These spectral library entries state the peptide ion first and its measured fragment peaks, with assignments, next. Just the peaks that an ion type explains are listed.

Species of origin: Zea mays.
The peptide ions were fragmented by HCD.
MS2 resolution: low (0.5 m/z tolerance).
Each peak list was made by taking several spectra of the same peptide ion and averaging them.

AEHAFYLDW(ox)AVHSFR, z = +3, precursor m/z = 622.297
110.2 0.37 Imm-H
120.2 0.37 Imm-F
136.1 0.69 Imm-Y
173.0 0.19 a2
175.0 0.79 y1
201.1 0.23 b2
273.7 0.60 y4 2+
320.1 0.25 b3-H2O
338.1 0.69 b3
409.2 0.84 y3 or b4
529.2 0.20 y4-NH3
546.2 1.00 y4
547.2 0.35 y4 iso1
555.6 0.23 y13 3+
556.2 0.43 b5
573.9 0.19 y9 2+
645.3 0.73 y5
646.4 0.31 y5 iso1
716.4 0.49 y6
717.4 0.26 y6 iso1
719.3 0.35 b6
720.2 0.20 b6 iso1
729.3 0.19 y11 2+ or b12 2+
832.4 0.18 b7
918.4 0.27 y7
947.4 0.23 b8
1033.4 0.39 y8
1034.5 0.23 y8 iso1
Confidence: 99%